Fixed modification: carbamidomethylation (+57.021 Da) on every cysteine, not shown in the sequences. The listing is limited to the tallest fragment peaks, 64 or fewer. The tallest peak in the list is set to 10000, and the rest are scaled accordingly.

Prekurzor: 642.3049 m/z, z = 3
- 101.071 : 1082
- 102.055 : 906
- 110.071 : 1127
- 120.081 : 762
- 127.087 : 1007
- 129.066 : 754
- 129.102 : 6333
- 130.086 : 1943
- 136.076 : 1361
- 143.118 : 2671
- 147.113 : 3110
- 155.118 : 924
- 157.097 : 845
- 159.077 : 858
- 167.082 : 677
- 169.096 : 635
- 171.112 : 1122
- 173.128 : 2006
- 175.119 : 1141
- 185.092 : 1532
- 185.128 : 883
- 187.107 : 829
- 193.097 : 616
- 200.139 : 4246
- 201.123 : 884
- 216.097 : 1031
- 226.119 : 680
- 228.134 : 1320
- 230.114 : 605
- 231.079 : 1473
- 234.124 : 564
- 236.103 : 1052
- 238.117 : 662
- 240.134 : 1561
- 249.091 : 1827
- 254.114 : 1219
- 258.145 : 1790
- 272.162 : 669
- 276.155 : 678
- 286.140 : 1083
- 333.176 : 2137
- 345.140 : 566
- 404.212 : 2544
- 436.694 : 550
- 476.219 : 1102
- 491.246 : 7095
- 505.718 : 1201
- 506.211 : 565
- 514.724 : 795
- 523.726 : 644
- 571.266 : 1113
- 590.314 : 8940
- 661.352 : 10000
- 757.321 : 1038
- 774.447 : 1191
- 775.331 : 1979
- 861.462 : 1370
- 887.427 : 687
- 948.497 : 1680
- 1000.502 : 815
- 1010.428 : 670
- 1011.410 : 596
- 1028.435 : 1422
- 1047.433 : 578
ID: [+42.0106]-NIM[+15.9949]M[+15.9949]TQSPSSLAVSAGEK
ID confidence: 99%
Lower-ranked matches: n/a
Modified residues: acetylation on the N-terminus, oxidation on M3 and oxidation on M4 | Calculated monoisotopic mass: 1923.8918 Da | Precursor error: +0.6 ppm | Observed mass: 1923.893 Da | Order not fixed by the main ion series: N1-P8, S10-L11
Marked peaks: Q immonium at 101.071; E immonium at 102.055; a1 at 129.066; y1-H2O at 129.102; y1-NH3 at 130.086; internal AV-CO at 143.118; y1 at 147.113; internal SP-CO at 157.097; internal SA at 159.077; internal SP-H2O at 167.082; internal VS-H2O at 169.096; internal AV at 171.112; internal SL-CO at 173.128; internal SP at 185.092; internal LA at 185.128; internal VS at 187.107; internal SL at 201.123; internal QS at 216.097; internal TQ at 230.114; internal M[+15.9949]T-H2O at 231.079; internal M[+15.9949]T at 249.091; y2-H2O at 258.145; internal SLA at 272.162; y2 at 276.155; y3 at 333.176; internal SAGE at 345.140; y4 at 404.212; y5 at 491.246; y6 at 590.314; y7 at 661.352; y9 at 861.462; y10 at 948.497

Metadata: The protease used was trypsin. Tandem mass spectra were obtained on Q Exactive HF by means of HCD fragmentation.